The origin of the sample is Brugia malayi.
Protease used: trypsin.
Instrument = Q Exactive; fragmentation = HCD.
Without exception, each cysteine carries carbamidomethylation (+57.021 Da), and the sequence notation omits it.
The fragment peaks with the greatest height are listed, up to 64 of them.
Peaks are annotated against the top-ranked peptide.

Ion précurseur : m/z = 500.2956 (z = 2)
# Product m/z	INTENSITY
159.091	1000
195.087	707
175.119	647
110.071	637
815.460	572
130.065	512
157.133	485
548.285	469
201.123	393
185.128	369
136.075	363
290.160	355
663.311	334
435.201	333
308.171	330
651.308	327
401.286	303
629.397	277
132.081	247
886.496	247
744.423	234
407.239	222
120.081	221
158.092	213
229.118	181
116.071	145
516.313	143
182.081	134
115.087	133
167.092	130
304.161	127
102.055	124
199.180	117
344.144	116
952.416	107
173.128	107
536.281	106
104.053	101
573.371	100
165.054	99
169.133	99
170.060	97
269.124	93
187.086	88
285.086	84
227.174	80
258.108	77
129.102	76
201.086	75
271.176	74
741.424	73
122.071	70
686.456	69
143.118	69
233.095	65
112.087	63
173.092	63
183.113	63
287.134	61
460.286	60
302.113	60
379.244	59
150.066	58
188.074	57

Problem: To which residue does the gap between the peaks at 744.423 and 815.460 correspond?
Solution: With a residue mass of 71.037, alanine (A) matches the gap of 71.037.

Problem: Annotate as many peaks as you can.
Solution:
y1 175.12
y3 401.29
y4 516.31
y5 629.40
y6 744.42
y7 815.46
y8 886.50
b2 185.13
y1-NH3 158.09
y2-NH3 271.18
a2 157.13
int. AAD 258.11
int. DLD 344.14
imm(R-NH3) 112.09

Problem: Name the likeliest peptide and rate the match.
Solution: LAADLDLLR (prob. 0.99)
Probably mixed in: HGIVEDWDLMER [z=3] - b2 195.09, y2 304.16, b3 308.17, b4 407.24, y3 435.20, b5 536.28, y4 548.29, b6 651.31, y5 663.31, b8 952.42